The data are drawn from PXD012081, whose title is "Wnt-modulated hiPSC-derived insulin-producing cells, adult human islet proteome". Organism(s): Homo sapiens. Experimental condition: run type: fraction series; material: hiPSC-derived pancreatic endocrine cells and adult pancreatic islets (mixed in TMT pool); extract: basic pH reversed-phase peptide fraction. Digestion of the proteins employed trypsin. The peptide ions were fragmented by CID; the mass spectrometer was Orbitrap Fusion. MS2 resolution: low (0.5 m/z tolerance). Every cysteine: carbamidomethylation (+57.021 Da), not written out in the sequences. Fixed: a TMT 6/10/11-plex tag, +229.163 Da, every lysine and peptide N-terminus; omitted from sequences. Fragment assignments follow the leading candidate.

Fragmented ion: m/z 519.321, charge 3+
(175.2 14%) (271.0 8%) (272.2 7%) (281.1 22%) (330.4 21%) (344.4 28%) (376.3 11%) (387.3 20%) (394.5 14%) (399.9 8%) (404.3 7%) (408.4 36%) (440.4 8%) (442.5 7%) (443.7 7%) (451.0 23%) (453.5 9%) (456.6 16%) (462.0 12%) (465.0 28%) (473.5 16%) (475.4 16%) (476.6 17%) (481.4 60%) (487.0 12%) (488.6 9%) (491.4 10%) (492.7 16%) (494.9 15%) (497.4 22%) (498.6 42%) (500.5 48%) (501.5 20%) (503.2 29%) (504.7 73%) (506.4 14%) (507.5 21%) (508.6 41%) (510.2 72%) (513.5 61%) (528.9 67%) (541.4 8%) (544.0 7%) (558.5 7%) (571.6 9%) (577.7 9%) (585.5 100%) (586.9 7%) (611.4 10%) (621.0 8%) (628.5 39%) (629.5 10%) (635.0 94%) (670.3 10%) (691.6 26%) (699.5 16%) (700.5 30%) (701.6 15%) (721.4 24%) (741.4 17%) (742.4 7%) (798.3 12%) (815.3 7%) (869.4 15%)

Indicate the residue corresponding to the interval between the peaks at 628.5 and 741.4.
The two peaks differ by 112.9; this matches leucine or isoleucine (L/I), residue mass 113.1.

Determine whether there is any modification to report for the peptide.
No reportable modification.

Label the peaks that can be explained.
* 175.2 = y1
* 387.3 = y3
* 500.5 = y4
* 628.5 = y5
* 741.4 = y6
* 869.4 = y7
* 558.5 = b3
* 344.4 = b4^2
* 815.3 = b5
* 408.4 = b5^2
* 465.0 = b6^2
* 528.9 = b7^2
* 585.5 = b8^2
* 635.0 = b9^2
* 691.6 = b10^2
* 440.4 = b2-NH3
* 541.4 = b3-NH3 or y9-H2O^2
* 513.5 = precursor-H2O^3
* 501.5 = y4 iso1
* 629.5 = y5 iso1
* 742.4 = y6 iso1

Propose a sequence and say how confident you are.
1. RATEQLQIVLR, probability 98%

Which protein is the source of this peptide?
Importin-4 (IPO4, Q8TEX9), residues 23 to 33.

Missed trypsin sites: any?
1 missed: after R1.

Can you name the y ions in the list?
y1, y3, y4, y5, y6 and y7.

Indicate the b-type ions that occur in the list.
b3, b4, b5, b6, b7, b8, b9 and b10.